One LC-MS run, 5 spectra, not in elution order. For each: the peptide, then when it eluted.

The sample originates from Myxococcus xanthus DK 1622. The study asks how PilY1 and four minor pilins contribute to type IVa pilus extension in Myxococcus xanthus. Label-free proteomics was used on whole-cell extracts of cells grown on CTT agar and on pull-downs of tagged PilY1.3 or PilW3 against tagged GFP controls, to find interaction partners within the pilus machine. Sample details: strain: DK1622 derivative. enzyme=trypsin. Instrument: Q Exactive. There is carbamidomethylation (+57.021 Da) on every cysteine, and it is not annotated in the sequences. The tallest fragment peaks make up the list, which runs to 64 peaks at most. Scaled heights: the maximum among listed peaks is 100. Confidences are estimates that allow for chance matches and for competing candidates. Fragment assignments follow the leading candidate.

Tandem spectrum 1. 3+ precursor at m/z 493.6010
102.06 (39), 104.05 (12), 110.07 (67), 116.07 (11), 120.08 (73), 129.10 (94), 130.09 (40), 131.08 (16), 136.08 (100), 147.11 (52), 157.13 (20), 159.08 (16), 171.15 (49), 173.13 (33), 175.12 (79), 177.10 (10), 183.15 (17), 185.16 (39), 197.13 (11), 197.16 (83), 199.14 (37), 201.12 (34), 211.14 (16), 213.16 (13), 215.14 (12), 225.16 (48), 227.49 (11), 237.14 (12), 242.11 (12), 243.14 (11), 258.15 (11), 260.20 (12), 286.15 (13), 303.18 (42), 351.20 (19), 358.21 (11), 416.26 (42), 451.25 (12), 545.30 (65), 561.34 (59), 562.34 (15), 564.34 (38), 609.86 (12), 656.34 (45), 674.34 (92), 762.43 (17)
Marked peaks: 175.12 y1 +R, 303.18 y2 +Q, 416.26 y3 +I, 545.30 y4 +E, 674.34 y5 +E, 159.08 b2 +GT, 286.15 y2-17, 656.34 y5-18, 242.11 b3-18, 131.08 a2, 102.06 imm. E, 136.08 imm. Y
Possible peptides:
1. GTTVLGYLEEIQR | near certain
Recorded at 86.7 min

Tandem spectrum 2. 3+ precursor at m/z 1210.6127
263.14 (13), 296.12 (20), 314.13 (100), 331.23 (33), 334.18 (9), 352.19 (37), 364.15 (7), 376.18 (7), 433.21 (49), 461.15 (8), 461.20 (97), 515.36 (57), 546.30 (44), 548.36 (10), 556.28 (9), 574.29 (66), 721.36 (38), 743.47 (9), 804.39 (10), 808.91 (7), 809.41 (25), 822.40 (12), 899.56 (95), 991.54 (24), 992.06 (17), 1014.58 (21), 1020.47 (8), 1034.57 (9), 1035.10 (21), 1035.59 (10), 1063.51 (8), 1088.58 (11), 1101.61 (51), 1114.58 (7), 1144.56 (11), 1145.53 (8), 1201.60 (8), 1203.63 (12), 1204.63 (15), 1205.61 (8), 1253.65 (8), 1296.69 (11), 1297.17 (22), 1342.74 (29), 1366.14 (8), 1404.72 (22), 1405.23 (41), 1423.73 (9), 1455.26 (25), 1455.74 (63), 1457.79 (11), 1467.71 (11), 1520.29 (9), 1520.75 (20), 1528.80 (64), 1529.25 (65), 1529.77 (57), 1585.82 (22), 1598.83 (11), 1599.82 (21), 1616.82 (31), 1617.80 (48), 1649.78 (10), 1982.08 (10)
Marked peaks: 331.23 y3 +IAK, 515.36 y5 +AI, 743.47 y7 +LD, 899.56 y9 +GV, 1014.58 y10 +D, 1101.61 y11 +S, 1342.74 y13 +QI, 1457.79 y14 +D, 1528.80 y15 +A, 1982.08 y19, 991.54 y19^2+, 1088.58 y21^2+ +GH, 1203.63 y23^2+ +TE, 1296.69 y25^2+ +SV, 1404.72 y27^2+ +SE, 1455.26 y28^2+ +T, 314.13 b3 +PTD, 461.20 b4 +F, 574.29 b5 +L, 721.36 b6 +F, 822.40 b7 +T, 1144.56 b21^2+, 1366.14 b25^2+, 1520.29 y29-17^2+, 296.12 b3-18, 556.28 b5-18, 804.39 b7-18, 1020.47 b9-18, 433.21 a4, 546.30 a5, 364.15 int TDF, 376.18 int DFL, 1405.23 y27^2+ isotope
Possible peptides:
1. PTDFLFTSESVTEGHPDKIADQISDGVLDAIIAK | near certain
Recorded at 97.9 min

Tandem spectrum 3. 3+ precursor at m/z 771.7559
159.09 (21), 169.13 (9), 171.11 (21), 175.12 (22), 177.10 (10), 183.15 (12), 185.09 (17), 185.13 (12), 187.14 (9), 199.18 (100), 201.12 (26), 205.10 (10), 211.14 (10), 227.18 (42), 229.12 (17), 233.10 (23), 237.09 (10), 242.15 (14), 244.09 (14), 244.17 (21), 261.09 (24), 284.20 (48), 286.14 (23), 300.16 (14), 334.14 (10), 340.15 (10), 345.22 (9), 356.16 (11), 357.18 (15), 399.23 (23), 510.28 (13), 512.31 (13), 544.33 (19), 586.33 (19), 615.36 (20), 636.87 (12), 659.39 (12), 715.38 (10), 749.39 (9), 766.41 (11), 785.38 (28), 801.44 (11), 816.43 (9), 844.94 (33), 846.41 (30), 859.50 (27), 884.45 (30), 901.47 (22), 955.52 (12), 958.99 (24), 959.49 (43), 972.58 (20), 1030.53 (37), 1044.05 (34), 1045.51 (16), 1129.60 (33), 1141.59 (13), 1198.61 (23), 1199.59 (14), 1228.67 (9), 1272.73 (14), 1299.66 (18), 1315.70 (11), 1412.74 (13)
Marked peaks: 244.17 y2 +PK, 586.33 y5 +GRE, 715.38 y6 +E, 846.41 y7 +M, 959.49 y8 +I, 1030.53 y9 +A, 1129.60 y10 +V, 1228.67 y11 +V, 1315.70 y12 +S, 816.43 y15^2+ +TTN, 844.94 y16^2+ +G, 901.47 y17^2+ +L, 958.99 y18^2+ +D, 1044.05 y20^2+ +GI, 227.18 b2 +II, 284.20 b3 +G, 512.31 b5 +ID, 1412.74 y13-17, 199.18 a2, 171.11 int IG, 185.13 int AI, 201.12 int ID-28, 229.12 int ID, 286.14 int GID, 399.23 int IGID
Possible peptides:
1. IIGIDLGTTNSVVAIMEGREPK | near certain
Probably mixed in: EMLQDIAVLTGGTVVSEDLGHK (3+), giving 261.09 b2, 785.38 y7, 884.45 y8, 1141.59 y11, 1198.61 y12, 1299.66 y13
Recorded at 96.5 min

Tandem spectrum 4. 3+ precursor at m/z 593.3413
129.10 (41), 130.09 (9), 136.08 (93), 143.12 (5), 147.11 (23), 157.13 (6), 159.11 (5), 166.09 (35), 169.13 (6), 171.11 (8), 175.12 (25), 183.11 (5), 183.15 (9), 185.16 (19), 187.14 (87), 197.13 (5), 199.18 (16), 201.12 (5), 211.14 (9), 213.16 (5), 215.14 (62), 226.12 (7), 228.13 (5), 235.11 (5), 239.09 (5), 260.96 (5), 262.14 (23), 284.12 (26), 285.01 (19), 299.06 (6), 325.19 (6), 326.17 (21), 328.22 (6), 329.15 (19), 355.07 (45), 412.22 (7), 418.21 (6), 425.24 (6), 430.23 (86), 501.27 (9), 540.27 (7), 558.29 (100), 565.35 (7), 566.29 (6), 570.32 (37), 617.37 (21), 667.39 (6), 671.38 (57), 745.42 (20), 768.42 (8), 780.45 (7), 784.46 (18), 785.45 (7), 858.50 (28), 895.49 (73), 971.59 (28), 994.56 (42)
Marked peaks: 147.11 y1 +K, 262.14 y2 +D, 430.23 y4 +PA, 501.27 y5 +A, 558.29 y6 +G, 671.38 y7 +L, 784.46 y8 +I, 570.32 b5, 895.49 b8 +PLD, 994.56 b9 +V, 129.10 y1-18, 130.09 y1-17, 412.22 y4-18, 226.12 b2-17, 325.19 b3-17, 143.12 int LG-28, 171.11 int LG, 183.15 int PL-28, 185.16 int VI-28, 211.14 int PL, 213.16 int VI, 284.12 int PAD, 326.17 int IDP, 425.24 int VIDP
Possible peptides:
1. KNVIDPLDVILGAPADK | near certain
Recorded at 91.2 min

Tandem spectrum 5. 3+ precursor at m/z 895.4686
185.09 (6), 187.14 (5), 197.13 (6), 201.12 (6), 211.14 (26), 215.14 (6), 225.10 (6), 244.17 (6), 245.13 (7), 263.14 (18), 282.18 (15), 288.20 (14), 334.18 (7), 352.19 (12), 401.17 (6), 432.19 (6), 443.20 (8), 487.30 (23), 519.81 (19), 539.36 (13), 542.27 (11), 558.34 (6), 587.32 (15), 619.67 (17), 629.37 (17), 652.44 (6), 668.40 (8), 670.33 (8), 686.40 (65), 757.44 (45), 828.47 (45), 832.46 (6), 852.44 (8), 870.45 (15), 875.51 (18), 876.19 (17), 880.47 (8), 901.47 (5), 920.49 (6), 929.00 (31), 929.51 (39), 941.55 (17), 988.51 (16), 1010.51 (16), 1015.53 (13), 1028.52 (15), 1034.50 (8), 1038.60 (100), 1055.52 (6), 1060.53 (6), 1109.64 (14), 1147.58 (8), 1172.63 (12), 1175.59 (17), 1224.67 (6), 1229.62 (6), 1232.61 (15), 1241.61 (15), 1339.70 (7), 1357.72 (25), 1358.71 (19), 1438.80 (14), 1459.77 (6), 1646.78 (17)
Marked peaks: 288.20 y2 +LR, 487.30 y5 +GAA, 558.34 y6 +A, 629.37 y7 +A, 686.40 y8 +G, 828.47 y10 +AA, 941.55 y11 +L, 1038.60 y12 +P, 519.81 y12^2+, 1109.64 y13 +A, 1224.67 y14 +D, 1339.70 y15 +D, 225.10 b2 +SH, 443.20 b4 +FA, 670.33 b6 +VQ, 870.45 b8 +SL, 1028.52 b10 +SA, 1175.59 b11 +F, 1232.61 b12 +G, 1646.78 b16, 852.44 b8-18, 1010.51 b10-18, 1055.52 b22-17^2+, 201.12 int SL, 211.14 int PL, 282.18 int APL, 401.17 int GLDD
Possible peptides:
1. SHFAVQSLSAFGLDDAPLAAGAAGAALR | near certain
Recorded at 95.1 min